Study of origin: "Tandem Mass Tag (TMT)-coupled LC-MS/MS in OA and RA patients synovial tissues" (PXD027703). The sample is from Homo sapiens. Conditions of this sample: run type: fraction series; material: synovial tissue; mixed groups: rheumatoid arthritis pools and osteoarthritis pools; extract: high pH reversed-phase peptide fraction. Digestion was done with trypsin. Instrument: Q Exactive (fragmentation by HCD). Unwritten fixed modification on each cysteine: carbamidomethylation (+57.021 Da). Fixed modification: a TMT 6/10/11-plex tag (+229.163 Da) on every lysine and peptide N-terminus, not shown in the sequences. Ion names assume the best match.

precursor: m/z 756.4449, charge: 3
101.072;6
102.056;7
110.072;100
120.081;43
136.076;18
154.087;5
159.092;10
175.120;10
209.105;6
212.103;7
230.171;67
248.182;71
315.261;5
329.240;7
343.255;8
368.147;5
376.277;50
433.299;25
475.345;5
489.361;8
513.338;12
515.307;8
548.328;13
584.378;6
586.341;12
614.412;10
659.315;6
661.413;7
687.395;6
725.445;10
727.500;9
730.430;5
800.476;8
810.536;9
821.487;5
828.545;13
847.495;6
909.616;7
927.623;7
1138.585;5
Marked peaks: 376.277 is y1 +K, 433.299 is y2 +G, 548.328 is y3 +N(deam), 661.413 is y4 +L, 847.495 is y5 +W, 329.240 is b1 +V, 614.412 is b4 +VSV, 727.500 is b5 +L, 828.545 is b6 +T, 927.623 is b7 +V, 810.536 is b6-H2O, 101.072 is immonium Q, 110.072 is immonium H, 159.092 is immonium W, 230.171 is whole tag
Best match: VVSVLTVLHQDWLN(deam)GK
ID confidence: very strong
Intensity explained: 54% | Bonds covered: 10 of 15 | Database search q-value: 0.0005 | Neutral mass: 2266.313 Da | Order taken from the database: V2-V4, L8-D11